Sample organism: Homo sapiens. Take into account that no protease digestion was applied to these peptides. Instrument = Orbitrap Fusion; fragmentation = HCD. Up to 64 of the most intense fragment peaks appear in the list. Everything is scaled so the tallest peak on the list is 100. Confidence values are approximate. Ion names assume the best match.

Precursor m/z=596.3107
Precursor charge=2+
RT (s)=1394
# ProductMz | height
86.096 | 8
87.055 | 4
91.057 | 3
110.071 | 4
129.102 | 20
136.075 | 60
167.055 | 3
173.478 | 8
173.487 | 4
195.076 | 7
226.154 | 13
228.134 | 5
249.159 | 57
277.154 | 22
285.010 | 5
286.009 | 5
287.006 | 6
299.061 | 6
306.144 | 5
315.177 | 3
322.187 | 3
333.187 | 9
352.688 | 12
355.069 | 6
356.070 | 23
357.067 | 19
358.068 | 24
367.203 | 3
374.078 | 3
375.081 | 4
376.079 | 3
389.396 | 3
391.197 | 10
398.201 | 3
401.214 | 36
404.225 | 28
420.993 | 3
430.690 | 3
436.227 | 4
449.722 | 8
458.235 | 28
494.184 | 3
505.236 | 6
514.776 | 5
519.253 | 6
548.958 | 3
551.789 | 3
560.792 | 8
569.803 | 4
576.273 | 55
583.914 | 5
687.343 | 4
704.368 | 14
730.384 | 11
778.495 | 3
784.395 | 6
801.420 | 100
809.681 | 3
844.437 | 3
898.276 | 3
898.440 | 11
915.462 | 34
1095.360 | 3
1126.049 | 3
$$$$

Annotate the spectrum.
mz,ion
404.225,y4
519.253,y5 +D
576.273,y6 +G
704.368,y7 +K
352.688,y7++
801.420,y8 +P
401.214,y8++
915.462,y9 +N
458.235,y9++
514.776,y10++ +L
277.154,b2 +YL
391.197,b3 +N
551.789,b10++
687.343,y7-NH3
784.395,y8-NH3
898.440,y9-NH3
449.722,y9-NH3++
249.159,a2
226.154,int PK
228.134,int LN
315.177,int SAR
398.201,int PKGD
86.096,immonium L/I
87.055,immonium N
136.075,immonium Y

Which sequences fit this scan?
YLNPKGDSARA [firm, 98%]

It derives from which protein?
Condensin complex subunit 1 (NCAPD2, Q15021), residues 701 to 711.